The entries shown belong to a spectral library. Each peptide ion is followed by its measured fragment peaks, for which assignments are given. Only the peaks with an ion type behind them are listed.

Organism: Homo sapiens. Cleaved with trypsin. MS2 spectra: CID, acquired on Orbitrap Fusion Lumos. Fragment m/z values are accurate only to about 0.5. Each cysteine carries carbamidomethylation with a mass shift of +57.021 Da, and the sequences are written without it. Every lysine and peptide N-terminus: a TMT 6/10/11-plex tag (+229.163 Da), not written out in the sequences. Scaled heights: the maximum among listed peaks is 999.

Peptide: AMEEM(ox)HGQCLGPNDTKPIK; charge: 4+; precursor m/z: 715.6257
523.14|999 "y5²⁺"
771.30|364 "y10²⁺"
851.32|337 "y11²⁺ or b13²⁺"
586.45|311 "y3"
690.38|196 "b4"
376.36|161 "y1"
587.43|138 "y3 isotope"
837.44|94 "b5"
Est. probability: 85%
Other possibilities: AM(ox)EEMHGQCLGPNDTKPIK 15%

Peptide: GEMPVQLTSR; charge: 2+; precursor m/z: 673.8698
664.91|999 "parent-H2O²⁺"
547.34|913 "b3"
931.60|879 "y8"
800.53|870 "y7"
416.31|781 "b2"
871.55|710 "b6"
743.46|521 "b5"
984.64|424 "b7"
1172.69|274 "b9"
604.51|241 "y5"
388.25|235 "a2"
1085.67|234 "b8"
519.34|199 "a3"
1060.59|163 "y9"
715.46|146 "a5"
932.65|145 "y8 isotope"
476.35|137 "y4"
686.47|135 "y6-NH3"
644.47|128 "b4"
685.41|110 "y6-H2O"
287.23|107 "b1"
346.21|92 "y3-NH3"
Est. probability: 99%

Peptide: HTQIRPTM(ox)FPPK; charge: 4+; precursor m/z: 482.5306
679.56|999 "b9²⁺"
473.44|574 "y2"
453.33|374 "b9³⁺"
605.98|344 "b8²⁺"
285.78|339 "y3²⁺"
404.31|194 "b8³⁺"
570.40|167 "y3"
474.38|49 "y2 isotope"
376.30|46 "y1"
237.19|24 "y2²⁺"
571.37|19 "y3 isotope"
377.31|14 "y1 isotope"
Est. probability: 99%

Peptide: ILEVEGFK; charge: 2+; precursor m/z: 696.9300
1050.64|999 "y7"
585.44|860 "b3"
580.41|773 "y3"
813.55|622 "b5"
808.51|620 "y5"
937.55|535 "y6"
709.46|465 "y4"
343.30|443 "b1"
684.54|399 "b4"
456.39|310 "b2"
376.26|254 "y1"
315.27|204 "a1"
1017.61|188 "b7"
687.89|174 "parent-H2O²⁺"
870.52|154 "b6"
523.36|147 "y2"
919.53|77 "y6-H2O"
1051.58|61 "y7 isotope"
557.39|61 "a3"
785.55|56 "a5"
586.45|50 "b3 isotope"
989.63|49 "a7"
656.50|40 "a4"
581.40|35 "y3 isotope"
428.35|35 "a2"
691.39|32 "y4-H2O"
562.35|26 "y3-H2O"
814.53|25 "b5 isotope"
809.50|22 "y5 isotope"
938.53|22 "y6 isotope"
Est. probability: 99%